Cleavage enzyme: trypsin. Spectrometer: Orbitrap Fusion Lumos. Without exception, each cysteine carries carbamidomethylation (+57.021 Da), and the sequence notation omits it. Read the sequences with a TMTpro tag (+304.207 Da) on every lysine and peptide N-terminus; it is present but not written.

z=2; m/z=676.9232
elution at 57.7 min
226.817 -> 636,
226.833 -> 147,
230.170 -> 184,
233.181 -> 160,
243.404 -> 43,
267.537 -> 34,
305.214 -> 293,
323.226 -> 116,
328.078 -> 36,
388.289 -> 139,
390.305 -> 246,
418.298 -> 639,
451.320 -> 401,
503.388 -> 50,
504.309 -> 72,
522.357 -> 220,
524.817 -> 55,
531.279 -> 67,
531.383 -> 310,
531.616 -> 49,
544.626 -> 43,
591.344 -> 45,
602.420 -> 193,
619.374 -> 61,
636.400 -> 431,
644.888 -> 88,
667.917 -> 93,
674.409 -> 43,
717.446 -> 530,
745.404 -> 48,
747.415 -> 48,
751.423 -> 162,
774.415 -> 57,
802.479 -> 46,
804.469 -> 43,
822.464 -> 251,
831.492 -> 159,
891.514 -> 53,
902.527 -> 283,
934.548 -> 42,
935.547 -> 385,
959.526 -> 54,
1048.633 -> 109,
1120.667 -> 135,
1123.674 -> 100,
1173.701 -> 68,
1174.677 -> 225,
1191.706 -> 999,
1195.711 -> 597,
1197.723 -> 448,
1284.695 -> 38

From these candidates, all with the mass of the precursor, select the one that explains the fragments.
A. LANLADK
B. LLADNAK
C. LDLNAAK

Chosen: B (LLADNAK).

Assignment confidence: 0.99
What each peak is:
| m/z | ion |
|---|---|
| 305.214 | tag ion |
| 390.305 | a1 |
| 418.298 | b1 |
| 451.320 | y1 |
| 503.388 | a2 |
| 522.357 | y2 |
| 531.383 | b2 |
| 602.420 | b3 |
| 619.374 | y3-NH3 |
| 636.400 | y3 |
| 667.917 | parent-H2O^2 |
| 717.446 | b4 |
| 751.423 | y4 |
| 822.464 | y5 |
| 831.492 | b5 |
| 902.527 | b6 |
| 935.547 | y6 |